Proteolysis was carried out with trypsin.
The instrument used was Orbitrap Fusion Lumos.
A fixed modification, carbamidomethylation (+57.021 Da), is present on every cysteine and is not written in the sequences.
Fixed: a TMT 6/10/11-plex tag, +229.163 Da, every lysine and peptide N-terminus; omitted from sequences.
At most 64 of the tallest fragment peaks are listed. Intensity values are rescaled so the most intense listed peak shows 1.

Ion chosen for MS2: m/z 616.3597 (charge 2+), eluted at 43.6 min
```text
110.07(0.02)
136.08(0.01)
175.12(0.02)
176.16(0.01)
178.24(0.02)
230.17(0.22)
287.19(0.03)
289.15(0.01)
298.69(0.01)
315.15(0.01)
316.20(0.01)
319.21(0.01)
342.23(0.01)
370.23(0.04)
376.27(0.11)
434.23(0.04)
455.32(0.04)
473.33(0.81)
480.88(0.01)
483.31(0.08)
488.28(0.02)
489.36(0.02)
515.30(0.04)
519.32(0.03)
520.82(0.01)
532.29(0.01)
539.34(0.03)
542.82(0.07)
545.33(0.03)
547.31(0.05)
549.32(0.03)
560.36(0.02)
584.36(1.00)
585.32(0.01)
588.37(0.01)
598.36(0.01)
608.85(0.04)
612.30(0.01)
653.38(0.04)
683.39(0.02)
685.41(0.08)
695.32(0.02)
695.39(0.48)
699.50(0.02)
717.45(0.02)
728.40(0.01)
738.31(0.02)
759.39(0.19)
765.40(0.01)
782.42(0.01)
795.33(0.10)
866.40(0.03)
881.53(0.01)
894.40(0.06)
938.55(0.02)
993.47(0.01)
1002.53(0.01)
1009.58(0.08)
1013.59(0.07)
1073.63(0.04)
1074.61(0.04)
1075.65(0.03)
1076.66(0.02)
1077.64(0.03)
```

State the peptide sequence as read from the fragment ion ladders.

With a charge of 2+, the precursor at m/z 616.3597 amounts to 1230.705 Da as a neutral molecule.

With water plus a proton (19.018) as the starting point, the y ladder from the C-terminus reads:
y1 376.27: +357.25 = K(+229.16)
y2 473.33: +97.06 = P
y4 685.41: +212.08 = tentatively D + P, order unknown
Subtracting the last y ion from MH+: 546.30 = tentatively M + W, after taking off the terminal +229.16, order unknown

b fragments, read from the N-terminus, starting with one proton (1.007):
b1 287.19: +286.18 = G with the terminal +229.16
b2 434.23: +147.04 = M(+15.99)
b3 547.31: +113.08 = L/I
b5 759.39: +212.08 = tentatively D + P, order unknown
Spacing between the final b ion and MH+ minus water: 454.31 = tentatively K(+229.16) + P, order unknown

These steps get as far as GM[+15.9949]L(212.08 Da)PK, leaving the gaps open. Any L could be I.

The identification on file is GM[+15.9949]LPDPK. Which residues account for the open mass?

212.08: PD, 212.080 by calculation
Total: 1230.705 Da calculated, 1230.705 Da from the precursor.

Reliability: 99%
Peak identities: 230.17 -> tag ion, 287.19 -> b1, 370.23 -> b2-CH4SO, 376.27 -> y1, 434.23 -> b2, 455.32 -> y2-H2O, 473.33 -> y2, 483.31 -> b3-CH4SO, 519.32 -> a3, 547.31 -> b3, 584.36 -> p-CH4SO^2, 685.41 -> y4, 695.39 -> b5-CH4SO, 759.39 -> b5, 881.53 -> y6-CH4SO